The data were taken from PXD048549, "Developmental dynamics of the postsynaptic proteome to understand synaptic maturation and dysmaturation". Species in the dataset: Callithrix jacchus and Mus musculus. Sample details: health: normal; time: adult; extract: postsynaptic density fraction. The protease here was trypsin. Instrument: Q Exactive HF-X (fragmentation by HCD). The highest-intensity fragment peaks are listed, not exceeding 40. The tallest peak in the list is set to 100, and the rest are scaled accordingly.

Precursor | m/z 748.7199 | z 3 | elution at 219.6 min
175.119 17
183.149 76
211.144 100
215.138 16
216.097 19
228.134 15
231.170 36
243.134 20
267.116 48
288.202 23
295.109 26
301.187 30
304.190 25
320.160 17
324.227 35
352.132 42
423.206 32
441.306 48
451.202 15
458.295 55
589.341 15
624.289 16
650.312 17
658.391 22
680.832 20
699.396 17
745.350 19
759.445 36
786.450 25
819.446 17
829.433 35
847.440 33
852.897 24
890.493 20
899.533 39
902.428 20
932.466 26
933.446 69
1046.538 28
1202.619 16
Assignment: KAVM[Oxidation]DHISDSFLETNVPLLV
How sure: strong, 85%
Formula: C100H162N24O32S | Intensity explained: 15% | Bonds covered: 6 of 19 | Specificity: one end was not made by the enzyme
Fragment matches: 231.17 is y2, 441.31 is y4, 624.29 is b11²⁺, 680.83 is b12²⁺, 745.35 is b13²⁺, 852.90 is b15²⁺, 902.43 is b16²⁺